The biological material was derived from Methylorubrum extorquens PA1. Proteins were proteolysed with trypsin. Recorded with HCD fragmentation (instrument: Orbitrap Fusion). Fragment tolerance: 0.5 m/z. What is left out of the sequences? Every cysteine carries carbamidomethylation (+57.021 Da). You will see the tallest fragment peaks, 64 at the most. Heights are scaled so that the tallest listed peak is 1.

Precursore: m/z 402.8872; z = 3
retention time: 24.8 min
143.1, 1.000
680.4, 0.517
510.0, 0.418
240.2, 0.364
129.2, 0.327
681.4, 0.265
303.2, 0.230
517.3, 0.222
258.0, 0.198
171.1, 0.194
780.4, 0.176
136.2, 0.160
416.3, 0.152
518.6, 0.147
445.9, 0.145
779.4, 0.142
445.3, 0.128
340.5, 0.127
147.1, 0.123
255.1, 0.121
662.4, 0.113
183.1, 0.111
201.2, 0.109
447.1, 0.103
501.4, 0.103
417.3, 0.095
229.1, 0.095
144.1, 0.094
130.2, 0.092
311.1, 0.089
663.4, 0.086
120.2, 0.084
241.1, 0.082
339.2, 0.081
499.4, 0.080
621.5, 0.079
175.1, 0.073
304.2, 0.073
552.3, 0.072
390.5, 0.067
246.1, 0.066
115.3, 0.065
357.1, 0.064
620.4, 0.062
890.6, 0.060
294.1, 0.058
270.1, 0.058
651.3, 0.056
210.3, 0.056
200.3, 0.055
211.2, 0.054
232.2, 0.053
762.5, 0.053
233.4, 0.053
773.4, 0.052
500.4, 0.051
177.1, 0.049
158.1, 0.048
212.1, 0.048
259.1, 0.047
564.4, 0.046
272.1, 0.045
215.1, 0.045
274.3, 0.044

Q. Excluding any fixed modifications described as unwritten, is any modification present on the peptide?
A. No reportable modification.

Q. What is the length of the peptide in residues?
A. It has 10 residues.

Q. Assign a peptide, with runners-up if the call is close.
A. AVEQVYDRVK (prob. 99%)

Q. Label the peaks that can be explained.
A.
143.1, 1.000 a2
680.4, 0.517 y5
510.0, 0.418 y8-H2O²⁺
240.2, 0.364 n/a
129.2, 0.327 y1-H2O
681.4, 0.265 y5 13C
303.2, 0.230 y7³⁺
517.3, 0.222 y4
258.0, 0.198 n/a
171.1, 0.194 b2
780.4, 0.176 n/a
136.2, 0.160 immonium Y
416.3, 0.152 n/a
518.6, 0.147 n/a
445.9, 0.145 n/a
779.4, 0.142 y6
445.3, 0.128 y7-H2O²⁺
340.5, 0.127 n/a
147.1, 0.123 y1
255.1, 0.121 n/a
662.4, 0.113 n/a
183.1, 0.111 n/a
201.2, 0.109 n/a
447.1, 0.103 n/a
501.4, 0.103 n/a
417.3, 0.095 n/a
229.1, 0.095 n/a
144.1, 0.094 n/a
130.2, 0.092 n/a
311.1, 0.089 n/a
663.4, 0.086 n/a
120.2, 0.084 n/a
241.1, 0.082 n/a
339.2, 0.081 n/a
499.4, 0.080 n/a
621.5, 0.079 n/a
175.1, 0.073 n/a
304.2, 0.073 n/a
552.3, 0.072 n/a
390.5, 0.067 n/a
246.1, 0.066 y2
115.3, 0.065 n/a
357.1, 0.064 n/a
620.4, 0.062 n/a
890.6, 0.060 n/a
294.1, 0.058 n/a
270.1, 0.058 n/a
651.3, 0.056 n/a
210.3, 0.056 n/a
200.3, 0.055 n/a
211.2, 0.054 n/a
232.2, 0.053 n/a
762.5, 0.053 n/a
233.4, 0.053 n/a
773.4, 0.052 n/a
500.4, 0.051 n/a
177.1, 0.049 n/a
158.1, 0.048 n/a
212.1, 0.048 n/a
259.1, 0.047 n/a
564.4, 0.046 n/a
272.1, 0.045 a3
215.1, 0.045 n/a
274.3, 0.044 n/a

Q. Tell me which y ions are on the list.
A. y1, y2, y4, y5, y6 and y7.

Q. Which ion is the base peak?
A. The peak at m/z 143.1 is assigned to a2, which represents the first 2 residues (AV), charge 1+, minus CO.

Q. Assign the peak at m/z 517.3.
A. Assignment for m/z 517.3: y4, i.e. the last 4 residues (DRVK), charge 1+.